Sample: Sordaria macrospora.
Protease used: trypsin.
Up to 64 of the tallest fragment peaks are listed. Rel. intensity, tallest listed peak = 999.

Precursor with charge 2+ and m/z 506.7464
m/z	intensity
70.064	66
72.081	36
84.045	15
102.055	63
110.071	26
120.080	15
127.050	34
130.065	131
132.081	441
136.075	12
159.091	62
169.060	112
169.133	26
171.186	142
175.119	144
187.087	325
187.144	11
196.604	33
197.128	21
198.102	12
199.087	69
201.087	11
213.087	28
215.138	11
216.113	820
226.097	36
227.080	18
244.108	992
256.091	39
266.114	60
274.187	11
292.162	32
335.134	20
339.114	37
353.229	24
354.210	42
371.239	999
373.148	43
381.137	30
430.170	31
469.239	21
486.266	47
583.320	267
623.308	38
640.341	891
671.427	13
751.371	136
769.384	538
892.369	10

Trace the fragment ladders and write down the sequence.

The precursor's neutral mass is 1011.478 Da, given m/z 506.7464 and charge 2+.

The y-ion series, read from the C-terminus, with a start of 19.018 (water plus a proton):
y1 175.119: +156.101 = R
y2 274.187: +99.068 = V
y3 371.239: +97.052 = P
y4 486.266: +115.027 = D
y5 583.320: +97.054 = P
y6 640.341: +57.021 = G
y7 769.384: +129.043 = E
How far from the last y ion to MH+? 243.10 = a gap, perhaps D + Q, or E + N, or G + W

Starting from a proton (1.007), the b series reads from the N-terminus:
b2 244.108: +243.101 = a gap, perhaps D + Q, or E + N, or G + W
b3 373.148: +129.040 = E
b4 430.170: +57.022 = G

So far the sequence reads {243.101}EGPDPVR, with masses in place of the unread parts.

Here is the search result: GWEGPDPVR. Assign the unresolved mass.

GW weighs 243.101, for the gap of 243.101.
Peptide mass: 1011.477 Da (calculated).

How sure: very high
Peaks accounted for: Imm-P at 70.064, Imm-V at 72.081, Imm-E-H2O at 84.045, Imm-E at 102.055, Imm-W at 159.091, internal PV-CO at 169.133, y1 at 175.119, internal PV at 197.128, internal PD at 213.087, a2 at 216.113, b2-H2O at 226.097, b2 at 244.108, y2 at 274.187, y5(2+) at 292.162, y3-H2O at 353.229, y3-NH3 at 354.210, y3 at 371.239, b3 at 373.148, b4 at 430.170, y4-NH3 at 469.239, y4 at 486.266, y5 at 583.320, y6-NH3 at 623.308, y6 at 640.341, y7-H2O at 751.371, y7 at 769.384